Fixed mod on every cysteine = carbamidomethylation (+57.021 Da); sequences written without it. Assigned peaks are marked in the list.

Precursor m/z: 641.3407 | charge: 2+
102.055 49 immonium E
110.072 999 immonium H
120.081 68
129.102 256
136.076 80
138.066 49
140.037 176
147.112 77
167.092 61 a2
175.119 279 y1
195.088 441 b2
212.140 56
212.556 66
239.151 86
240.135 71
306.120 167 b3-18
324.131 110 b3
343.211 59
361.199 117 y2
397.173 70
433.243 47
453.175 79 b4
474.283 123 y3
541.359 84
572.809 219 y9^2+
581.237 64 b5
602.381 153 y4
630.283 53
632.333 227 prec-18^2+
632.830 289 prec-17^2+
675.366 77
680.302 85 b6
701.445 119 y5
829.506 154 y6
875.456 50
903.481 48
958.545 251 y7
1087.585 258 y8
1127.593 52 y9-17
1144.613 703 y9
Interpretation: HGEEQVKIWR [0.99]
Mods: none
Formula: C57H88N18O16
Calculated mass: 1280.6626 Da
Precursor error: +3.3 ppm
Explained intensity: 77%
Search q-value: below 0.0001
From protein: Phosphoglycerate mutase 2 (Pgam2, O70250)
Residues: 107-116

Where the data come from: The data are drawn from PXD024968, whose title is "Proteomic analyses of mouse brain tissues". The analysed material came from Mus musculus. Protein digestion was performed with trypsin. Instrument used: Q Exactive HF. Fragmentation used: HCD.